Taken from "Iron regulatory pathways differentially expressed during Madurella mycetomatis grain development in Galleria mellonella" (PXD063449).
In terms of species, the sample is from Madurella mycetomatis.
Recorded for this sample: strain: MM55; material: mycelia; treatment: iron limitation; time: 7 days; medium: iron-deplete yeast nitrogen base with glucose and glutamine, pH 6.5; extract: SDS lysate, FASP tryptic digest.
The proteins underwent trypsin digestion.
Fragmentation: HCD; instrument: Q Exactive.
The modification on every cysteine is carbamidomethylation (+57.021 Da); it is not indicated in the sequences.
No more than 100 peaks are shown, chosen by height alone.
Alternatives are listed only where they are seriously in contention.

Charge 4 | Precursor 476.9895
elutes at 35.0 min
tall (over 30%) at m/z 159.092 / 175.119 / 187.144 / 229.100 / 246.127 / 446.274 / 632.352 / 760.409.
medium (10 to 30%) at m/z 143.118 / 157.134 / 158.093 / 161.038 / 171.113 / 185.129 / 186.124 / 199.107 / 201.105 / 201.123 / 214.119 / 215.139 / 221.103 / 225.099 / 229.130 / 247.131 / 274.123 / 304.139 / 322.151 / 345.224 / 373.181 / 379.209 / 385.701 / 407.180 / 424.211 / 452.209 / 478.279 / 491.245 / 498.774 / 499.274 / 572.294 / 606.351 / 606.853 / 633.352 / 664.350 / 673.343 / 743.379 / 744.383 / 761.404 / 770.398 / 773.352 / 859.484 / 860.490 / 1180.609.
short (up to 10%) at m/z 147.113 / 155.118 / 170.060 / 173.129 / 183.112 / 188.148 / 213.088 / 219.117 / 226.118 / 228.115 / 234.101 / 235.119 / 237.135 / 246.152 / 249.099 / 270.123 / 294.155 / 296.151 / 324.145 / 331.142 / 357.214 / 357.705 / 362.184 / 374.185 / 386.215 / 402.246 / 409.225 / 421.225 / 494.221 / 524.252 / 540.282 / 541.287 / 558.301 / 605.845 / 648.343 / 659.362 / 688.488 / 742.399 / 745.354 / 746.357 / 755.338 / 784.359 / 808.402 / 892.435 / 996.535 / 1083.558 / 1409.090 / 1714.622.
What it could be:
#1 CIGAWHPSHVQWTVAR (prob. 99%)
Chemical formula: C86H125N27O21S; Calculated mass: 1903.9264 Da; Backbone bonds with an ion: 12 of 15; From protein: Large ribosomal subunit protein uL3 (MMYC01_200726, A0A175WGT8); Order not shown by the fragments: C1-I2, A4-H6
Peaks accounted for: a2 246.127, imm. W 159.092, y5 632.352, y1 175.119, y6 760.409, y4 446.274, y6-NH3 743.379, y7 859.484, HPS internal 322.151, y5 M+1 633.352, y7 M+1 860.490, y3 345.224, y2-NH3 229.130, y10 1180.609, y1-NH3 158.093, y8++ 498.774, y6-NH3 M+1 744.383, HPS-H2O internal 304.139, b2 274.123, a2 M+1 247.131, y8++ M+1 499.274, y9 1083.558, y2 246.152, y8 996.535, y6-H2O 742.399, b3 331.142